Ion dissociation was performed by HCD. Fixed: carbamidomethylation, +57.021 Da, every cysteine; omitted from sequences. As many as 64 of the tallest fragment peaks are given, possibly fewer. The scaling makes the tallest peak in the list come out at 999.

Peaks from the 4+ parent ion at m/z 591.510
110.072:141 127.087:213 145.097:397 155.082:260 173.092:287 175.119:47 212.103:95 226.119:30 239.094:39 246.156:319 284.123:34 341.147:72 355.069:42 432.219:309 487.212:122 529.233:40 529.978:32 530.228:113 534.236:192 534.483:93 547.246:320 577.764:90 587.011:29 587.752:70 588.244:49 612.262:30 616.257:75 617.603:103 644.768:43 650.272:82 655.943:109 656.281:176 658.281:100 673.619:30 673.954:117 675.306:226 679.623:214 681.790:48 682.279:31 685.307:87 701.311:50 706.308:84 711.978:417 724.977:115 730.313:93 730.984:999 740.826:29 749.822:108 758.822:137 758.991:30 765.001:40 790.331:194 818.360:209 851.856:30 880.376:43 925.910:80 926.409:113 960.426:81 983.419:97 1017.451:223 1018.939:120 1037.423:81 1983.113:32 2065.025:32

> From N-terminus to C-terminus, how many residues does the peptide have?
Its length is 23 residues.

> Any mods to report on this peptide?
The answer is no.

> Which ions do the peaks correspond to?
y(1) (175.119); y(2) (246.156); y(4) (432.219); y(5) (547.246); y(6) (675.306); y(7) (790.331); y(9) (960.426); y(10) (1017.451); y(11)²⁺ (577.764); y(13)²⁺ (685.307); y(14)²⁺ (749.822); y(15)²⁺ (818.360); y(17)²⁺ (925.910); y(17)³⁺ (617.603); y(18)²⁺ (983.419); y(18)³⁺ (655.943); y(19)²⁺ (1018.939); y(19)³⁺ (679.623); y(20)³⁺ (711.978); y(20)⁴⁺ (534.236); y(21)³⁺ (730.984); b(2) (173.092); b(22)³⁺ (730.313); y(5)-H2O (529.233); y(6)-NH3 (658.281); y(14)-H2O²⁺ (740.826); b(2)-H2O (155.082); b(3)-H2O (212.103); a(2) (145.097); p-H2O⁴⁺ (587.011); int. GPA (226.119); int. PAD (284.123); int. GPAD (341.147); imm H (110.072); y(20)⁴⁺ isotope (534.483); y(18)³⁺ isotope (656.281); y(17)²⁺ isotope (926.409)

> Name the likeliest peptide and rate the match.
ATGPADSQHESQHGGLDQDGEAR (99%)